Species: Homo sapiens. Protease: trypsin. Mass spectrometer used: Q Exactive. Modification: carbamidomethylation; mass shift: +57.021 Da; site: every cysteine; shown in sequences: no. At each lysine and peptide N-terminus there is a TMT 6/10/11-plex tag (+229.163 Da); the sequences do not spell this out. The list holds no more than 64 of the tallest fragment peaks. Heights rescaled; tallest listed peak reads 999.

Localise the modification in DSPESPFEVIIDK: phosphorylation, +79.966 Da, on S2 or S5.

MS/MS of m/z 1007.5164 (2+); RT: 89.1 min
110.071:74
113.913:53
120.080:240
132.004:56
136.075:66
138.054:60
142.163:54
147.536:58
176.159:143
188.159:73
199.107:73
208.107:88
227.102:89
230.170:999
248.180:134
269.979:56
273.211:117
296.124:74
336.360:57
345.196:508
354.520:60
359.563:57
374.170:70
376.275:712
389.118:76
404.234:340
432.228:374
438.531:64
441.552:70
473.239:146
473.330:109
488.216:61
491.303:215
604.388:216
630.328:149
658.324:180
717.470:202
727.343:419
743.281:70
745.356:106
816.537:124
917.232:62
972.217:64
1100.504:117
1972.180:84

The ions b2 at 432.228 and b4 at 658.324 fit S5 and not S2. The modification is located at S5, i.e. DSPES[Phospho]PFEVIIDK.

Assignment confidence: 99%
Peak assignments: {"imm F": 120.08, "internal PE-CO": 199.11, "internal PE": 227.10, "whole tag": 230.17, "b1": 345.20, "internal PFE": 374.17, "y1": 376.28, "a2": 404.23, "b2": 432.23, "internal PFEV": 473.24, "y2": 491.30, "y3": 604.39, "a4": 630.33, "b4": 658.32, "y4": 717.47, "b5-H3PO4": 727.34, "y5": 816.54, "b8-H3PO4": 1100.50}